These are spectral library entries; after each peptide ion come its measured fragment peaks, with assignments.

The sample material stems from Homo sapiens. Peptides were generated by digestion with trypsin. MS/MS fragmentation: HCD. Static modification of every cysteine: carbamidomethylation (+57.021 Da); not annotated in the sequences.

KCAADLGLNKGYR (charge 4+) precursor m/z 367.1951
102.055/0.07;
110.072/0.07;
120.081/0.10;
129.103/0.75;
136.076/0.17 (immonium Y);
143.118/0.40;
155.118/0.09;
166.114/0.12;
171.113/0.10;
173.129/1.00;
175.119/0.30 (y1+);
201.124/0.25;
226.119/0.15;
232.075/0.08;
244.129/0.07;
272.172/0.18;
303.112/0.09 (internal-CAA);
310.662/0.09 (y5-NH3++);
319.175/0.23 (y5++);
343.203/0.24;
350.213/0.07;
360.170/0.15 (b3+);
362.206/0.14;
375.717/0.14 (y6++);
395.204/0.33 (y3+);
395.714/0.10 (y7-NH3++);
400.717/0.18;
404.228/0.75 (y7++);
418.140/0.08 (internal-CAAD);
428.262/0.25;
431.207/0.12 (b4+);
450.252/0.48;
460.770/0.10 (y8++);
473.268/0.11;
523.299/0.18 (y4+);
546.235/0.46 (b5+);
557.304/0.26;
620.316/0.08 (y5-NH3+);
637.342/0.29 (y5+);
685.401/0.07
Certainty: 0.99

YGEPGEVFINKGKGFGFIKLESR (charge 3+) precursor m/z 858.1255
102.055/0.08 (immonium E);
129.103/0.08;
136.076/0.20 (immonium Y);
175.119/0.10 (y1+);
187.072/0.06;
221.092/0.29 (b2+);
246.156/0.25;
262.151/0.13 (y2+);
284.125/0.08 (internal-GEP);
350.135/0.21 (b3+);
577.323/0.03 (y10++);
632.375/0.03 (y5+);
708.398/0.18;
708.898/0.20;
736.067/0.03;
741.748/1.00 (y20+++);
773.755/0.03;
778.758/0.06;
779.093/0.12;
784.761/0.07 (y21+++);
790.945/0.08 (y14++);
794.422/0.08;
804.772/0.08;
815.442/0.07;
847.993/0.08;
849.937/0.60;
852.453/0.08 (prec-NH3+++);
921.031/0.14 (y16++);
921.523/0.20;
942.022/0.04;
970.559/0.11 (y17++);
971.063/0.14 (y17++ isotope);
1063.594/0.04 (y19++);
1064.089/0.09 (y19++ isotope);
1112.117/0.53 (y20++);
1153.636/0.04 (y10+);
1186.599/0.03;
1205.156/0.13 (y22++);
1339.756/0.03;
1471.729/0.12
Certainty: 0.99

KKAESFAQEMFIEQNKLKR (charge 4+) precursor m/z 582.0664
101.072/0.09 (immonium Q);
102.056/0.10 (immonium E);
104.054/0.07 (immonium M);
120.081/1.00 (immonium F);
129.103/0.45 (b2++);
136.076/0.14;
147.113/0.09;
157.134/0.17;
159.092/0.15;
175.119/0.24 (y1+);
185.129/0.14;
185.165/0.12;
207.113/0.09 (internal-SF-CO);
213.160/0.08;
235.108/0.07 (internal-SF);
267.150/0.34;
295.144/0.08;
332.195/0.09;
367.714/0.10;
458.272/0.08 (y7++);
489.785/0.08;
501.749/0.08 (b9-NH3++);
514.815/0.25 (y8++);
588.349/0.30 (y9++);
601.342/0.10;
653.869/0.27 (y10++);
662.356/0.08;
691.378/0.07 (b6+);
701.397/0.08;
709.386/0.08 (y11-H2O++);
716.374/0.08;
718.390/0.32 (y11++);
724.353/0.13;
724.854/0.27;
736.437/0.09;
762.417/0.08 (b7+);
773.910/0.15 (y12-NH3++);
774.409/0.18 (y12-NH3++ isotope);
782.418/0.09 (y12++);
915.538/0.09 (y7+)
Certainty: 0.99